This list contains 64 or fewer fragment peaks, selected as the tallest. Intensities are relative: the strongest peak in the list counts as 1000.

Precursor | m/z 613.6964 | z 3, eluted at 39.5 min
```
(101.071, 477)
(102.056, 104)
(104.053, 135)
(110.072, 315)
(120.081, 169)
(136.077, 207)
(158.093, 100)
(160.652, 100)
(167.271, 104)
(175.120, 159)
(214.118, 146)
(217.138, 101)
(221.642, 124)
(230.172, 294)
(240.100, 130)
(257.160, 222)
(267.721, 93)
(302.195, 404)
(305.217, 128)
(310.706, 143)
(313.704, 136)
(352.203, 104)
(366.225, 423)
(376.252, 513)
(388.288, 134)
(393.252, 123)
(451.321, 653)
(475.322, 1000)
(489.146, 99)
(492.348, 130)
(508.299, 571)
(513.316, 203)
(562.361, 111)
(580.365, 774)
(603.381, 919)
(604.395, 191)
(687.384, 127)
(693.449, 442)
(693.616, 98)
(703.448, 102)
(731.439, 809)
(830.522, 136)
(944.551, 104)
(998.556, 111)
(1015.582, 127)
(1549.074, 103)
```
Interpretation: [TMTpro]-AVQQVNAMIEK[TMTpro]
P(correct): 99%
Modifications: a TMTpro tag on the N-terminus and a TMTpro tag on K11
Calculated mass: 1838.0581 Da
Protein match: Deoxyhypusine synthase (Dhps, Q3TXU5)
Residues: 62-72
Ions assigned:
```
(101.071, 477) (immonium Q)
(102.056, 104) (immonium E)
(104.053, 135) (immonium M)
(110.072, 315) (unknown)
(120.081, 169) (unknown)
(136.077, 207) (unknown)
(158.093, 100) (unknown)
(160.652, 100) (unknown)
(167.271, 104) (unknown)
(175.120, 159) (unknown)
(214.118, 146) (int(VN))
(217.138, 101) (unknown)
(221.642, 124) (unknown)
(230.172, 294) (unknown)
(240.100, 130) (unknown)
(257.160, 222) (unknown)
(267.721, 93) (unknown)
(302.195, 404) (unknown)
(305.217, 128) (whole tag)
(310.706, 143) (unknown)
(313.704, 136) (unknown)
(352.203, 104) (unknown)
(366.225, 423) (unknown)
(376.252, 513) (b1)
(388.288, 134) (unknown)
(393.252, 123) (unknown)
(451.321, 653) (y1)
(475.322, 1000) (b2)
(489.146, 99) (unknown)
(492.348, 130) (unknown)
(508.299, 571) (unknown)
(513.316, 203) (unknown)
(562.361, 111) (unknown)
(580.365, 774) (y2)
(603.381, 919) (b3)
(604.395, 191) (unknown)
(687.384, 127) (unknown)
(693.449, 442) (y3)
(693.616, 98) (unknown)
(703.448, 102) (a4)
(731.439, 809) (b4)
(830.522, 136) (unknown)
(944.551, 104) (b6)
(998.556, 111) (b7-NH3)
(1015.582, 127) (b7)
(1549.074, 103) (unknown)
```

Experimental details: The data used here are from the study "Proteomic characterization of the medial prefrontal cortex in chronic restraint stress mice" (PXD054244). In terms of species, the sample is from Mus musculus. Proteins were cut into peptides with trypsin. MS used: Orbitrap Fusion Lumos.